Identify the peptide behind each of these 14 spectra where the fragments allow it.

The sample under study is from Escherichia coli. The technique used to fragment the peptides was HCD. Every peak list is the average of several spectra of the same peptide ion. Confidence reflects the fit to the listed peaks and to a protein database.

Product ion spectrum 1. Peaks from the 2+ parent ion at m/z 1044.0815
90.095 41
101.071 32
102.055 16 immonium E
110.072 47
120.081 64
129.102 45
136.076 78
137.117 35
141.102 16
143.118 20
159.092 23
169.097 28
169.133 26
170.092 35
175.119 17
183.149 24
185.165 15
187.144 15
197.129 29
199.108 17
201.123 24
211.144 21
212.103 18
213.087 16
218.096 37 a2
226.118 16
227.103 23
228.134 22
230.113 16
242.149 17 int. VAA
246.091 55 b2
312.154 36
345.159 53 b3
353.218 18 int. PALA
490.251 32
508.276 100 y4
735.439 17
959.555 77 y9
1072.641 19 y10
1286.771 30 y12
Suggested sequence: NMVAAGSGITLLPALAVPPER[+10.0083]
Probability correct: 90%
Modified residues: a heavy SILAC label on R21; Share of listed intensity explained: 33%

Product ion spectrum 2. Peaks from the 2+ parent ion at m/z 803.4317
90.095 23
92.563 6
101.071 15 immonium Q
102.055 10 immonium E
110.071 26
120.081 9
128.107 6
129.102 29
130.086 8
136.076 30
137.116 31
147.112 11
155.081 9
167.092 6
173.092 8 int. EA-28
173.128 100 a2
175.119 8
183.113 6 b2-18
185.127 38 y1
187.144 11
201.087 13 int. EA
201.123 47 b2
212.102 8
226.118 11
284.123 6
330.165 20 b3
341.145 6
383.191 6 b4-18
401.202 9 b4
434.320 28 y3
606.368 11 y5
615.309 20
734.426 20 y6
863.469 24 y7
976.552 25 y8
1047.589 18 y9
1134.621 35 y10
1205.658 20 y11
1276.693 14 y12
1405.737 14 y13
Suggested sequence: TVEAASALEQGDLK[+8.0142]R[+10.0083]
Probability correct: 99%
Modified residues: a heavy SILAC label on K14 and a heavy SILAC label on R15; Share of listed intensity explained: 65%

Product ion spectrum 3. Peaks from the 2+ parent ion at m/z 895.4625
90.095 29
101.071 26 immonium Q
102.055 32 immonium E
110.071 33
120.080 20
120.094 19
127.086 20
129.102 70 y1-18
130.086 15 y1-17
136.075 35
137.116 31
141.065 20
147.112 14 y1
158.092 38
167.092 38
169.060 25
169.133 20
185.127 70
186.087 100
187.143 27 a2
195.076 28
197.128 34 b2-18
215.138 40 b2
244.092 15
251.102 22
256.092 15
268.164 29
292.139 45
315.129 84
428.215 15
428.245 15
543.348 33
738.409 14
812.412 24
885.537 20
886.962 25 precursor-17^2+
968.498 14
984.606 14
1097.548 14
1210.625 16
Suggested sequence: ITIK[+43.9898]ASSGLNEDEIQK
Probability correct: 60%

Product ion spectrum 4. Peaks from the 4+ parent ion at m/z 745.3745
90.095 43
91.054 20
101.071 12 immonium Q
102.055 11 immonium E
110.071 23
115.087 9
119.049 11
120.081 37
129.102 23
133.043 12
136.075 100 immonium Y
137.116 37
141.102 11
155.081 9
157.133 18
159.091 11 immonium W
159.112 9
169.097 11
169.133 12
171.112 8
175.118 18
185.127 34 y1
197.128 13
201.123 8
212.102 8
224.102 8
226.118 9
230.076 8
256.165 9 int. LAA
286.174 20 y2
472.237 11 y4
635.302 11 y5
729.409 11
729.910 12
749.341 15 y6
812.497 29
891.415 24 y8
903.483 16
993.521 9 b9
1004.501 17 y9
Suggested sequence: K[+8.0142]AEQWATGLKYDANNIYLAANYGETR[+10.0083]
Probability correct: 90%
Modified residues: a heavy SILAC label on K1 and a heavy SILAC label on R26; Share of listed intensity explained: 40%

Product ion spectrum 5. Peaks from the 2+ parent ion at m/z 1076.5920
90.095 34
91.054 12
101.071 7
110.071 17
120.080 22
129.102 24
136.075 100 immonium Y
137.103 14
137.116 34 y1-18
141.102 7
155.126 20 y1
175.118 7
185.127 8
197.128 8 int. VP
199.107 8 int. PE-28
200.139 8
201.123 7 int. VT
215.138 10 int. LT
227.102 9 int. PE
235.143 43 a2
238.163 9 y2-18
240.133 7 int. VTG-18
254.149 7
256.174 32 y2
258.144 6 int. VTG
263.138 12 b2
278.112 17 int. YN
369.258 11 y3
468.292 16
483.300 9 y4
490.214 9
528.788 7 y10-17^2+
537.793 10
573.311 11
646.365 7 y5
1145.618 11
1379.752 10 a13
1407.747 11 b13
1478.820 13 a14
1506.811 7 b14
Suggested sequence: YVPEDR[+10.0083]PIVVTGAVYNLTK[+8.0142]
Probability correct: 90%
Modified residues: a heavy SILAC label on R6 and a heavy SILAC label on K19; Share of listed intensity explained: 64%

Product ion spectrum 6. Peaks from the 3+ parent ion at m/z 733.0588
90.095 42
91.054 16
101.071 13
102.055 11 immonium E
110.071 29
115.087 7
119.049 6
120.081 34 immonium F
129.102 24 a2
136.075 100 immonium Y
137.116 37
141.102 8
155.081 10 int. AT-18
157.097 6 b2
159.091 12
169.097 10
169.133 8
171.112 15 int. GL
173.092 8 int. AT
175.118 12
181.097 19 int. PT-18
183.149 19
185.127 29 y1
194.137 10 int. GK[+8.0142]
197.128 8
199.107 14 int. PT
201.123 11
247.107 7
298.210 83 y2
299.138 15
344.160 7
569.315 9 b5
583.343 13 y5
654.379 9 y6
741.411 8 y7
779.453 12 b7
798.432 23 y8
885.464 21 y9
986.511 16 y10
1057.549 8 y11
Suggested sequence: VGK[+8.0142]EFPLPTYATSGSAGLDLR[+10.0083]
Probability correct: 99%
Modified residues: a heavy SILAC label on K3 and a heavy SILAC label on R21; Share of listed intensity explained: 64%

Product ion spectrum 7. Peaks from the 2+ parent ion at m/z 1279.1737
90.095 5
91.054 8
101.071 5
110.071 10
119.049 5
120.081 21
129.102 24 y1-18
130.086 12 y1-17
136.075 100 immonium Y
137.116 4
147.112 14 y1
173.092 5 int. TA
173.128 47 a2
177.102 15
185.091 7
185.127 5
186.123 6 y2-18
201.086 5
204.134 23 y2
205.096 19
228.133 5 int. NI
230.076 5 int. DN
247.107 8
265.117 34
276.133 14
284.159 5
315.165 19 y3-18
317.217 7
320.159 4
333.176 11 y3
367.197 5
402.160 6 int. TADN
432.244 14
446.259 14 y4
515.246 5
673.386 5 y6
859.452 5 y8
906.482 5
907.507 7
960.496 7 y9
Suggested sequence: SIDVK[+8.0142]DK[+8.0142]SLYMTTVTADNILEGK
Probability correct: 90%
Modified residues: a heavy SILAC label on K5 and a heavy SILAC label on K7; Share of listed intensity explained: 58%

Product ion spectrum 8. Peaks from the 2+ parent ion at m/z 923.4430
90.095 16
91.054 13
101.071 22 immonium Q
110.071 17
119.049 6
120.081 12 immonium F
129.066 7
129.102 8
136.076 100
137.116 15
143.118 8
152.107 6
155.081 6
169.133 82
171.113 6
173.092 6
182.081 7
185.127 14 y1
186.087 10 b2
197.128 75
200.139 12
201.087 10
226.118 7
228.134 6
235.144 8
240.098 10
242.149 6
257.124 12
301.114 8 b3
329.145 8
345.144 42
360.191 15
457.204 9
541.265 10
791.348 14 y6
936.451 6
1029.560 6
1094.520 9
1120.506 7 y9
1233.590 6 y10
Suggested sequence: GQDAAGIITIDANNC[+57.0215]FR[+10.0083]
Probability correct: 90%
Modified residues: carbamidomethylation on C15 and a heavy SILAC label on R17; Share of listed intensity explained: 14%

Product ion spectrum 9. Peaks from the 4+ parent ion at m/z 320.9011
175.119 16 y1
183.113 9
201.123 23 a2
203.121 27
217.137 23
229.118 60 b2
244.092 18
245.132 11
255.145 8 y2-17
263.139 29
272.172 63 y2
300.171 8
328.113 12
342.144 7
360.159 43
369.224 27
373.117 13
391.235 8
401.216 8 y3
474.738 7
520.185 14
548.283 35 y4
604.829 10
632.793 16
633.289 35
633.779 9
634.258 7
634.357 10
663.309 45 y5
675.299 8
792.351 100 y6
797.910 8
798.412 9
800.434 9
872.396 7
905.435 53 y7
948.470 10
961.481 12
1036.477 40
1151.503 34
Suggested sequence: IDM[+15.9949]LEDFEPR
Probability correct: 99%
Modified residues: oxidation on M3; Share of listed intensity explained: 46%

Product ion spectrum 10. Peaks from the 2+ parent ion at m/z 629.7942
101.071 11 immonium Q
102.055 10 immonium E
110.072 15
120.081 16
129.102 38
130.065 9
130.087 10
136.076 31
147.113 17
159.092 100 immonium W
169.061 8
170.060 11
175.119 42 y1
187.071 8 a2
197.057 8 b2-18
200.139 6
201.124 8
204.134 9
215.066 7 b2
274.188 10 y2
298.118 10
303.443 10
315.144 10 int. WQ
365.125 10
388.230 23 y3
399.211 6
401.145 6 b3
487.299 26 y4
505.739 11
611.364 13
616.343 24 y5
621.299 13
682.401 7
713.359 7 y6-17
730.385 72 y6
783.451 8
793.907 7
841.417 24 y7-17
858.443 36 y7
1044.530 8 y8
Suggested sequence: [+42.0106]-GDWQNEVNVR
Probability correct: 99%
Modified residues: acetylation on the N-terminus; Share of listed intensity explained: 61%

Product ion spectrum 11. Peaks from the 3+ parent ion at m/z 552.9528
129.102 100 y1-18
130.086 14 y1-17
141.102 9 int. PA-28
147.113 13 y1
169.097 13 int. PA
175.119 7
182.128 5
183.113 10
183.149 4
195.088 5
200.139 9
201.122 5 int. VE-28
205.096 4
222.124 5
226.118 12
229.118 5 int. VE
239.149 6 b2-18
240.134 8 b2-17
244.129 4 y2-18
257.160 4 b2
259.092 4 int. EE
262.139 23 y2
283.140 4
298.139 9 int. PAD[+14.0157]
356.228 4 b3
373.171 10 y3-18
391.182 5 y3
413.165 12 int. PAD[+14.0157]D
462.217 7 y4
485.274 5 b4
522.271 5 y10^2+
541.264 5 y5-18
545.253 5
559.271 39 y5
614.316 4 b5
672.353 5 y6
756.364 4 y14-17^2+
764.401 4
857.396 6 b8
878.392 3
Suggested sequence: KQVEEAGDKLPAD[+14.0157]DK
Probability correct: 99%
Modified residues: methylation on D13; Share of listed intensity explained: 81%

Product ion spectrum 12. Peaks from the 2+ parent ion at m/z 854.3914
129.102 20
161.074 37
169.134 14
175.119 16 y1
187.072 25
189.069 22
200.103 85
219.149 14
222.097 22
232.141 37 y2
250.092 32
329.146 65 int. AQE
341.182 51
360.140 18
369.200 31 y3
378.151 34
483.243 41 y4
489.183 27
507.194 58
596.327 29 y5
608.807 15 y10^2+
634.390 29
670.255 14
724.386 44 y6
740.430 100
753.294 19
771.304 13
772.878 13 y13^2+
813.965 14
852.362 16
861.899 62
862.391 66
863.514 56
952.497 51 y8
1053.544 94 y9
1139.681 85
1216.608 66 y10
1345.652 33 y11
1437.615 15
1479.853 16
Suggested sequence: M[+31.9898]AQEYTVEQLNHGR
Probability correct: 99%
Modified residues: dioxidation on M1; Share of listed intensity explained: 36%

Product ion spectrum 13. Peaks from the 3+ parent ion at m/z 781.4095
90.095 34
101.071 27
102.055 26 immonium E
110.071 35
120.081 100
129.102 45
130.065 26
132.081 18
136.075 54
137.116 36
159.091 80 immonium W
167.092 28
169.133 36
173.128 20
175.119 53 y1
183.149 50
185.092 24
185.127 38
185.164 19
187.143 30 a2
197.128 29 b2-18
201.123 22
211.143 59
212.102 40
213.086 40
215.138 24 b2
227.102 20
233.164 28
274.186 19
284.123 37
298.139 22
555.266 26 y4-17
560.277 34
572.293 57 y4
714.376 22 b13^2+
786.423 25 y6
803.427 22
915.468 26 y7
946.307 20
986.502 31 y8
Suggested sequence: TLKEANLLQ[+0.9840]TGWAETLPNWR
Probability correct: 65%
Next best: TLKEAN[+0.9840]LLQTGWAETLPNWR [25%]

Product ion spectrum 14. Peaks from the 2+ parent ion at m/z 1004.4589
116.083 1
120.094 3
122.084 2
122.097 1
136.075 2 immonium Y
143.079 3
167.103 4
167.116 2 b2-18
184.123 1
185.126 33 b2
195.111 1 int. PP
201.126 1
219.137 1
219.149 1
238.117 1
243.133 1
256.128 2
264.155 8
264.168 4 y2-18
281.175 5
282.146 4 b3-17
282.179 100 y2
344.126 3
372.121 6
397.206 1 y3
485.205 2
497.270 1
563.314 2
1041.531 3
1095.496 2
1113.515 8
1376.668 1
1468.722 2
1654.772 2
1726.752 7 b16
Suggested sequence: ALNPPMAEHSSPYSEDPR[+10.0083]
Probability correct: 60%